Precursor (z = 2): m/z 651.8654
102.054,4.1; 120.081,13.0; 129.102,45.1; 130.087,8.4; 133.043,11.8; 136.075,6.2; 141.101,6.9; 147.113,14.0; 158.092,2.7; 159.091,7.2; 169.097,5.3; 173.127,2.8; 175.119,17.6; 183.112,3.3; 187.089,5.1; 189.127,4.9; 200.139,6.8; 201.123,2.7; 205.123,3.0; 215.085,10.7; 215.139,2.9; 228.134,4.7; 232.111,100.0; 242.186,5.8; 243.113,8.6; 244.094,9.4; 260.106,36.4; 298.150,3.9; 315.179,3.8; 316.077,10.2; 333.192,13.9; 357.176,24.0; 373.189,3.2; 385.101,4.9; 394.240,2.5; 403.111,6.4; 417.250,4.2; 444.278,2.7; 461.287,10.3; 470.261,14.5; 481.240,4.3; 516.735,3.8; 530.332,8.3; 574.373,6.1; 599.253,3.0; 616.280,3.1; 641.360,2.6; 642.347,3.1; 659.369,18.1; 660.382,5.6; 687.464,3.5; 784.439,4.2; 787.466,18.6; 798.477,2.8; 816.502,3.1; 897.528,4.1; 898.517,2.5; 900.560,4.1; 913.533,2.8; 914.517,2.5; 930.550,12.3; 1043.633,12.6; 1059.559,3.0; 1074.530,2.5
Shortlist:
1. C(cam)VINELLKWK - 0.99
Modified residues: carbamidomethylation on C1; Molecular formula: C60H99N15O15S; Monoisotopic mass: 1301.7166 Da; Precursor error: -0.3 ppm; Explained intensity: 62%; Order taken from the database: C1-V2
Assignments:
imm. E: 102.054
y1-18: 129.102
y1-17: 130.087
a1: 133.043
y1: 147.113
imm. W: 159.091
internal-IN-28: 200.139
internal-IN: 228.134
a2: 232.111
internal-LK: 242.186
internal-NE: 244.094
b2: 260.106
y2: 333.192
internal-INE: 357.176
b3: 373.189
y3: 461.287
internal-INEL: 470.261
y4: 574.373
b5-17: 599.253
b5: 616.280
y5: 687.464
y6-18: 798.477
y6: 816.502
y7: 930.550
y8: 1043.633

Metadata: MS/MS fragmentation: HCD. The sample consists of synthetic peptides.